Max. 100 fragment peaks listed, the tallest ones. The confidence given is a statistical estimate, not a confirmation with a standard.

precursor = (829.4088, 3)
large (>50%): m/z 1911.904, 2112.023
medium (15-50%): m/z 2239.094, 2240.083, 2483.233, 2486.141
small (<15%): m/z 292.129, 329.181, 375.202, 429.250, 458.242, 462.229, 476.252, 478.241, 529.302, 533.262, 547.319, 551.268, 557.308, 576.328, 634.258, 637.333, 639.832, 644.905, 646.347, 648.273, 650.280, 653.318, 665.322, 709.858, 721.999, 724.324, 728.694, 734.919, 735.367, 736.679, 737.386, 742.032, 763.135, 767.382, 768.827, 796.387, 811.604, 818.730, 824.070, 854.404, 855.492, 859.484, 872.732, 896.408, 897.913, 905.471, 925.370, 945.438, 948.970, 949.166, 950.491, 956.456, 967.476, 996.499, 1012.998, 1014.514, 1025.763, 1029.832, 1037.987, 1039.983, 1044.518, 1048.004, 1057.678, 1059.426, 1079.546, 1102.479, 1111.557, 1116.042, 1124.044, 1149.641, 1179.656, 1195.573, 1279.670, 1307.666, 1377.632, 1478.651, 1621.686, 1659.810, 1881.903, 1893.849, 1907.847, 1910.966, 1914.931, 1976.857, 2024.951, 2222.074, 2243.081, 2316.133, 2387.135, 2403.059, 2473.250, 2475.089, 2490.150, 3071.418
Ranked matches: {"KDHVLDLMLEAM[+15.9949]NNLRDSMPK": "possible, 45%", "KDHVLDLM[+15.9949]LEAMNNLRDSMPK": "unlikely, 15%"}
The site of the modification is ambiguous.
Fragment matches, assuming the first: 375.202: y3 +MPK, 462.229: y4 +S, 1893.849: y16, 2024.951: b17, 1012.998: b17^2, 2112.023: b18 +S, 2243.081: b19 +M, 1044.518: y18-H2O^2, 1048.004: b18-NH3^2

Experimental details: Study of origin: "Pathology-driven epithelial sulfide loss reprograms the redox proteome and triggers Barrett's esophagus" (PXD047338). The sample under study is from Homo sapiens. Conditions of this sample: material: esophageal biopsy. The enzyme used for digestion was trypsin. The instrument in this experiment was timsTOF Pro 2.